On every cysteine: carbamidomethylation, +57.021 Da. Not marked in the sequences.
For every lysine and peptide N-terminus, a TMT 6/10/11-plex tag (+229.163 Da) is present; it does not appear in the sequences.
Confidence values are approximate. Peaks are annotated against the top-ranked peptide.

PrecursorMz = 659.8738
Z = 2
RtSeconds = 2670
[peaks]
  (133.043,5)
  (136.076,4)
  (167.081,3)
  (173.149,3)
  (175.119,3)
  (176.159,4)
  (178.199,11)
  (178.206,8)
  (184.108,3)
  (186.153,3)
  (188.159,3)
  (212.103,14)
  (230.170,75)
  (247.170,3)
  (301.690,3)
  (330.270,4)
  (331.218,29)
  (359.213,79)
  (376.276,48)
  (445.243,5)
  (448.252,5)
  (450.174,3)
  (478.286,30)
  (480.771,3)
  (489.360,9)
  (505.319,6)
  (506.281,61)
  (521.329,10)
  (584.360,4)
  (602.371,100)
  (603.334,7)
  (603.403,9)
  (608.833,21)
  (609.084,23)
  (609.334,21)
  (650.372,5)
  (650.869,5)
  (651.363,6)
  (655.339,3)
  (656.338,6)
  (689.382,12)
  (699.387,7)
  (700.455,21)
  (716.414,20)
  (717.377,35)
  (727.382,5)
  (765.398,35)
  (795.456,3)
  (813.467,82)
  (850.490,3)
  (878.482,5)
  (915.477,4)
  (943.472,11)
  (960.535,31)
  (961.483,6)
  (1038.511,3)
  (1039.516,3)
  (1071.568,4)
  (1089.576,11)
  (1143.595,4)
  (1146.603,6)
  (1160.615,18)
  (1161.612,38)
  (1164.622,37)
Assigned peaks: 184.108 -> int. PN-CO, 212.103 -> int. PN, 230.170 -> cleaved tag, 331.218 -> a1, 359.213 -> b1, 376.276 -> y1, 478.286 -> a2, 480.771 -> y6²⁺, 505.319 -> y2, 506.281 -> b2, 584.360 -> y3-H2O, 602.371 -> y3, 603.334 -> b3, 650.869 -> precursor-H2O²⁺, 651.363 -> precursor-NH3²⁺, 689.382 -> a4, 699.387 -> y4-NH3, 716.414 -> y4, 717.377 -> b4, 795.456 -> y5-H2O, 813.467 -> y5, 915.477 -> a6, 943.472 -> b6, 960.535 -> y6
Top hit: EFPNPEK
Probability correct: 99%
Mods: only the fixed ones
Molecular formula: C55[13C]8H97N11[15N]2O17
Calculated monoisotopic mass: 1317.7334 Da
Precursor mass error: -0.3 ppm
Backbone bonds with an ion: 6 of 6
Residues whose order the peaks leave open: none

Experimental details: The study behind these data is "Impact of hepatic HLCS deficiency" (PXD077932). The origin of the sample is Mus musculus. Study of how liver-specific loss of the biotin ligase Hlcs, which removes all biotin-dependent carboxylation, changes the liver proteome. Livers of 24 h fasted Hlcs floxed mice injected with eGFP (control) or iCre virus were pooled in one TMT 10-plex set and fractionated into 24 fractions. The sample: run type: fraction series; material: liver; genotype: Hlcs floxed; time: 24 h fasted; tmt mix: eGFP-injected control and iCre-injected Hlcs liver knockout; fraction: 13. Enzyme used for proteolysis: trypsin. Instrument used: Orbitrap Fusion Lumos. Fragmentation used: HCD.